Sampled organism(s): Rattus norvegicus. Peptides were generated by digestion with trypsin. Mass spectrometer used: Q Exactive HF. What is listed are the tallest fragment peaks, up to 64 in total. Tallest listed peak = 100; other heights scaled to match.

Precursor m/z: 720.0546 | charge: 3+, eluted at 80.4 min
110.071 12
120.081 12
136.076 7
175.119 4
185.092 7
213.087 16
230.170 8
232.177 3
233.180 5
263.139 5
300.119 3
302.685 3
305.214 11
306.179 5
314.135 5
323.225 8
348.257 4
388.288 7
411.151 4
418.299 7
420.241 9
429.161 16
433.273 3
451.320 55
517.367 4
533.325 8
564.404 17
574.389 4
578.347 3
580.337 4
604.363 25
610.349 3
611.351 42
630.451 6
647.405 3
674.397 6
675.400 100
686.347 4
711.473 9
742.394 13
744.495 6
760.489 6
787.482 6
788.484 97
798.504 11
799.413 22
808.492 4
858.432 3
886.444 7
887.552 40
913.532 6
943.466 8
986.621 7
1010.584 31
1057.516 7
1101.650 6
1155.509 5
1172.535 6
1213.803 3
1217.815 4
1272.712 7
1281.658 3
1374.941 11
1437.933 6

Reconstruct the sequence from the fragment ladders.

The neutral mass is 2157.142 Da for the 3+ precursor at m/z 720.0546.

The y series is read from the C-terminus and starts from water plus a proton (19.018):
y1 451.320: +432.302 = K(+304.21)
y2 611.351: +160.031 = C(+57.02)
y3 742.394: +131.043 = M
y4 799.413: +57.019 = G
y5 886.444: +87.031 = S
y6 943.466: +57.022 = G
y7 1057.516: +114.050 = N
y8 1172.535: +115.019 = D
Difference between MH+ and the last y ion: 985.61 = a gap of unknown composition

Starting from a proton (1.007), the b series reads from the N-terminus:
b1 420.241: +419.234 = D with the terminal +304.21
b2 533.325: +113.084 = L/I
b3 604.363: +71.038 = A
b4 675.400: +71.037 = A
b5 788.484: +113.084 = L/I
b6 887.552: +99.068 = V
b7 986.621: +99.069 = V
b8 1101.650: +115.029 = D
b10 1272.712: +171.062 = possibly G + N

The peptide assignment is (+304.21)-DIAALVVDNGSGMC(+57.02)K(+304.21), for which the calculated mass is 2157.142 Da. The ladders do not distinguish L from I.

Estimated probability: 99%
Explained peaks:
tag ion 305.214
y2^2 306.179
b1 420.241
y1 451.320
b2 533.325
b3 604.363
y2 611.351
a4 647.405
b4 675.400
y3 742.394
a5 760.489
b5 788.484
y4 799.413
y5 886.444
b6 887.552
y6 943.466
b7 986.621
y7 1057.516
b8 1101.650
y8-17 1155.509
y8 1172.535
b10 1272.712